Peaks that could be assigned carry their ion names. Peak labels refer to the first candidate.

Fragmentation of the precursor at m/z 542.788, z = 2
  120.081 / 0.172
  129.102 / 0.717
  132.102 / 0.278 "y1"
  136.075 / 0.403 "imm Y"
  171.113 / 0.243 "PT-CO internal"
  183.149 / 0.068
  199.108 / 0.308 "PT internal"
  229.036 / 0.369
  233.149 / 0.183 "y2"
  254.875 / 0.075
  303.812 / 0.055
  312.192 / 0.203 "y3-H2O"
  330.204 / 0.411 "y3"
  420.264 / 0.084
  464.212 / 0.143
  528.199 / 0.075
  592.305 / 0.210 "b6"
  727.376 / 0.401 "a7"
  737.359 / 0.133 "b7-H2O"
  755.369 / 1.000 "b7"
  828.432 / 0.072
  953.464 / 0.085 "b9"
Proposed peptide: KYGVSGYPTL (0.90)
Modified residues: none
Calculated monoisotopic mass: 1083.5601 Da
Protein's organism: Homo sapiens

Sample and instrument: The biological material was derived from Homo sapiens. Conditions of this sample: material: frontal cortex; clinical group: Alzheimer's disease. The peptides come from proteins digested with Lys-N. The fragmentation method was HCD, and the measurements were made on Orbitrap Eclipse.